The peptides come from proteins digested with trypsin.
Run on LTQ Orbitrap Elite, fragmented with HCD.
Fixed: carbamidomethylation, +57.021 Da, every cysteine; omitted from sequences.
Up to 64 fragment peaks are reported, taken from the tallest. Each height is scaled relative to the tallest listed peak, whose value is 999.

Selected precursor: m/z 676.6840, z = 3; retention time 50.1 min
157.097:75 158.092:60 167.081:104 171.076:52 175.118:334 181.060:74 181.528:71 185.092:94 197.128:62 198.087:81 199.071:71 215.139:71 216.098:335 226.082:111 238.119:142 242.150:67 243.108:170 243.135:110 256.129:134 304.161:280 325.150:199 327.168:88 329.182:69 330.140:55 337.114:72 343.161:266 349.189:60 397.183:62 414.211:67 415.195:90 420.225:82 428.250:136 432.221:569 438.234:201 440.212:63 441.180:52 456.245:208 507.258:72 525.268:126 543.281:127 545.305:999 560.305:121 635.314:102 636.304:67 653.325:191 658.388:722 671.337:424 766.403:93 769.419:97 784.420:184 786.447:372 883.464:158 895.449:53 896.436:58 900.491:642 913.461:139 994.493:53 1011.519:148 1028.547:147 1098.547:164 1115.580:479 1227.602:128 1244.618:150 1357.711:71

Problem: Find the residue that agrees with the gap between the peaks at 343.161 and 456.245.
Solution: The step is 113.084; leucine or isoleucine (L/I) has residue mass 113.084 and matches it.

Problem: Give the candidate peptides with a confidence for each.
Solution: PSASLSQLESQNQLLQER
Assignment confidence: very strong
Other candidates: n/a

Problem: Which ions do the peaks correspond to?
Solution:
a2	157.097
y1-NH3	158.092
b2-H2O	167.081
y1	175.118
b2	185.092
int. SQ-H2O	198.087
int. LE-CO	215.139
int. SQ	216.098
b3-H2O	238.119
int. QL	242.150
int. QN	243.108
int. LE	243.135
b3	256.129
y2	304.161
b4-H2O	325.150
int. LSQ	329.182
int. SQN	330.140
b4	343.161
y3-H2O	414.211
y3-NH3	415.195
a5	428.250
y3	432.221
b5-H2O	438.234
b5	456.245
b6-H2O	525.268
b6	543.281
y4	545.305
b7-H2O	653.325
y5	658.388
b7	671.337
b8-H2O	766.403
y6-NH3	769.419
b8	784.420
y6	786.447
y7-NH3	883.464
b9-H2O	895.449
b9-NH3	896.436
y7	900.491
b9	913.461
y8-NH3	1011.519
y8	1028.547
y9-NH3	1098.547
y9	1115.580
y10-NH3	1227.602
y10	1244.618
y11	1357.711